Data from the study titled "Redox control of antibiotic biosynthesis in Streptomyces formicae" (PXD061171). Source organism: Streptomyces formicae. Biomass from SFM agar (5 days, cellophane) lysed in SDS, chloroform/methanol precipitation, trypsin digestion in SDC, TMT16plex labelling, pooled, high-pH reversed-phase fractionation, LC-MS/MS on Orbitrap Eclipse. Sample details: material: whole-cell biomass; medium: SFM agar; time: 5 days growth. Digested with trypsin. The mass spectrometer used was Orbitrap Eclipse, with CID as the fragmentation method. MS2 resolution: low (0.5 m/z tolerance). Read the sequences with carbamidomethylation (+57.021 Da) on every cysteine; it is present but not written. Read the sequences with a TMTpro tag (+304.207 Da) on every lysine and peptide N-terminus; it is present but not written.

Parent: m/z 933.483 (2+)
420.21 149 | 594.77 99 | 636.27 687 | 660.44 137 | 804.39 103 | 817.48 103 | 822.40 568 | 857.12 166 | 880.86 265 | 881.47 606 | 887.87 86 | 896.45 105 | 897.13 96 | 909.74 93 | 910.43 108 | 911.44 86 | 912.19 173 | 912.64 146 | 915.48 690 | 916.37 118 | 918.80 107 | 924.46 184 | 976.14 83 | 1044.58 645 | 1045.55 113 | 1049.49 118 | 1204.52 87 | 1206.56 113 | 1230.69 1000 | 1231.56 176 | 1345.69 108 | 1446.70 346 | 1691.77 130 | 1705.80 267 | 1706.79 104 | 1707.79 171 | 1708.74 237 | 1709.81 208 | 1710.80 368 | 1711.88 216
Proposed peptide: DTDGEPSTVCLLVR (fairly confident, 90%)
PTMs: only the fixed ones
Chemical formula: C72[13C]7H133N19[15N]2O28S
Theoretical neutral mass: 1864.9525 Da
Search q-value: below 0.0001
Organism: Streptomyces formicae
Peak labels:
b1	420.21
b3	636.27
y5	660.44
b5-H2O	804.39
b5	822.40
p-H2O++	924.46
y9	1044.58
y9 isotope	1045.55
b9	1206.56
y11	1230.69
y11 isotope	1231.56
y12	1345.69
y13	1446.70
b13	1691.77